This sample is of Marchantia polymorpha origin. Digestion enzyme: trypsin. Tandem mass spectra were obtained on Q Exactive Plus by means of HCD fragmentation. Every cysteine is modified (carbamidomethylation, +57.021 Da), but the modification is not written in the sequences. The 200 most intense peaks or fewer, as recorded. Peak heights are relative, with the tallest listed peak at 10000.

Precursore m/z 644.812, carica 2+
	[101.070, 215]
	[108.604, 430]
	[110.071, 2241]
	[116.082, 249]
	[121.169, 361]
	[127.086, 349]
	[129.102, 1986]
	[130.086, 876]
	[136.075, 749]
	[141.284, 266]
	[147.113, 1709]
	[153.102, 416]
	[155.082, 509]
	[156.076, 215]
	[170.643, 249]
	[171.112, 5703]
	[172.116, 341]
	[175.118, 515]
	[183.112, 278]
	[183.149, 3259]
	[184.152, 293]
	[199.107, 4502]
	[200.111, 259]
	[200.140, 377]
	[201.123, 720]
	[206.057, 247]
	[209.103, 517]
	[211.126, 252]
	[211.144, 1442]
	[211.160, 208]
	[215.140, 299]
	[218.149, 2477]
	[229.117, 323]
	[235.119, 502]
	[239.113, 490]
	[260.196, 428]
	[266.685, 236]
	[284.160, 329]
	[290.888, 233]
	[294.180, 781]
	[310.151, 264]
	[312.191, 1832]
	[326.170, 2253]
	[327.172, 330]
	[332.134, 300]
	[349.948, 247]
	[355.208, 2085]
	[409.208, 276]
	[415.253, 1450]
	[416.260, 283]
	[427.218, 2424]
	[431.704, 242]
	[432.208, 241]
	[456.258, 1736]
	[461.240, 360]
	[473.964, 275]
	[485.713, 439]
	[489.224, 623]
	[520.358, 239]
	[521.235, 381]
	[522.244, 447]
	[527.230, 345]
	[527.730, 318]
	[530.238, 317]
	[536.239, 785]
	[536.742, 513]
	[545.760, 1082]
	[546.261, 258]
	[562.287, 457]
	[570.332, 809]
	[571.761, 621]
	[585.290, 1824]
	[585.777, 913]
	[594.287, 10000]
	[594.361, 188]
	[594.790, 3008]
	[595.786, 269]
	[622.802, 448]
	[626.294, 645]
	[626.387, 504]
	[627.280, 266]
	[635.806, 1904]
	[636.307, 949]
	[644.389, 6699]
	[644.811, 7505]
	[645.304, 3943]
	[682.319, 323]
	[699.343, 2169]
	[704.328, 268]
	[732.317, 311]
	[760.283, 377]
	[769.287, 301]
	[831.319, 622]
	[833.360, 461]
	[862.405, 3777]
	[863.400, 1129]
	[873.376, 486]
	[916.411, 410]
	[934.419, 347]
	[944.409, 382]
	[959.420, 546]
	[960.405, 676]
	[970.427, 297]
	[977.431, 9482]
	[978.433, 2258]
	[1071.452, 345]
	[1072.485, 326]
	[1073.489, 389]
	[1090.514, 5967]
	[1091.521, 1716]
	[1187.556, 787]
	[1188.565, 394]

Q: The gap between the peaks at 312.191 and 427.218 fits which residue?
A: The peaks are 115.027 apart, matching aspartate (D) with residue mass 115.027.

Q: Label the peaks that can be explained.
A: imm. H = 110.07, y1-H2O = 129.10, y1-NH3 = 130.09, imm. Y = 136.08, y1 = 147.11, a2 = 171.11, a2 13C = 172.12, internal PL-CO = 183.15, internal PL-CO 13C = 184.15, b2 = 199.11, b2 13C = 200.11, y2-H2O = 200.14, y2-NH3 = 201.12, internal HA = 209.10, internal PL = 211.14, y2 = 218.15, internal LD = 229.12, internal TH = 239.11, b3-H2O = 294.18, internal THA = 310.15, b3 = 312.19, internal PLD = 326.17, internal PLD 13C = 327.17, y3 = 355.21, b4-H2O = 409.21, b4 = 427.22, y7++ = 431.70, y7++ 13C = 432.21, y4 = 456.26, y8++ = 489.22, b9-H2O++ = 527.23, b9-H2O++ 13C = 527.73, b9++ = 536.24, b9++ 13C = 536.74, y9++ = 545.76, y9++ 13C = 546.26, b10++ = 571.76, y5 = 585.29, y10-NH3++ = 585.78, y10++ = 594.29, y10++ 13C = 594.79, prec-H2O++ = 635.81, prec-H2O++ 13C = 636.31, prec++ = 644.81, y6-NH3 = 682.32, y6 = 699.34, b6 = 704.33, internal PLDYNE = 732.32, b7 = 833.36, y7 = 862.41, b8-H2O = 916.41, b8 = 934.42, y8-H2O = 959.42, y8-NH3 = 960.41, y8 = 977.43, y8 13C = 978.43, y9-NH3 = 1073.49, y9 = 1090.51, y9 13C = 1091.52, y10 = 1187.56, y10 13C = 1188.57

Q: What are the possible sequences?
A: TPLDYNETHAK
Confidence: high, 99%

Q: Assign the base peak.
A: m/z 594.287 is assigned as y10++, that is, the last 10 residues (PLDYNETHAK), charge 2+.

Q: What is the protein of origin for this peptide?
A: Uricase (AXG93_1842s1110, A0A176WE49), residues 197 to 207.

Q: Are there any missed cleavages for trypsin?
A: No missed cleavages.

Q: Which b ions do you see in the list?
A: b2, b3, b4, b6, b7, b8, b9 and b10.